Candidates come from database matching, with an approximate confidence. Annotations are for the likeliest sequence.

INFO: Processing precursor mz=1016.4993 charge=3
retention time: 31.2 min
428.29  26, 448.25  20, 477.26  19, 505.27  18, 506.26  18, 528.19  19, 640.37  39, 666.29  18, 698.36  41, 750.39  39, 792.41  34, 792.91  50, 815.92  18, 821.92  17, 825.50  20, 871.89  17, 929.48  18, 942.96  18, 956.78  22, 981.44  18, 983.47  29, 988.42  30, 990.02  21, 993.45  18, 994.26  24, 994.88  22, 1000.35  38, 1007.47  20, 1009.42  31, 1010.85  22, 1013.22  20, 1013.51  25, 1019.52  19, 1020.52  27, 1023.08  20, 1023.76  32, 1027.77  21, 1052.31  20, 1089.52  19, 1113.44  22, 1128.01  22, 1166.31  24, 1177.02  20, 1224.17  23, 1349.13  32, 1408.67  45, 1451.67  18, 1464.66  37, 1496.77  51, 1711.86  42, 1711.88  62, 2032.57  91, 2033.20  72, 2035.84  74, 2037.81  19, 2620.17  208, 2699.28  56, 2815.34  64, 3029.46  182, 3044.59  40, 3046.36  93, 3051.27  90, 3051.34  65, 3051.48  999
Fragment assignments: 428.29 b4 | 448.25 y4 | 505.27 y5 | 640.37 b6 | 698.36 b13 2+ | 792.41 b15 2+ | 792.91 b15 2+ iso1 | 825.50 b8 | 983.47 y28 3+ | 1464.66 y14 | 1496.77 b14 | 1711.88 b17 | 2620.17 y25 | 2699.28 b26
Best match: VTVKPN[Deamidated]GKPVMENTSGASTYTDYTGVN[Deamidated]SK (confidence 0.85)
Calculated mass: 3046.4441 Da
Error: +10.5 ppm
Bonds covered: 11 of 28
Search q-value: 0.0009
Neutral mass: 3046.476 Da
Stretches of unproven order: T2-K4, P5-N6, G7-K8, P9-N13, G16-A17, S18-T24, N27-K29

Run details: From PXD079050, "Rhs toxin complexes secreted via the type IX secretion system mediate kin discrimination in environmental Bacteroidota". Biological source: Chryseobacterium nematophagum. Recorded for this sample: material: culture supernatant (secreted proteins); genotype: wild type; time: overnight culture; extract: TCA precipitation. The peptides come from proteins digested with trypsin. These spectra were measured on timsTOF HT.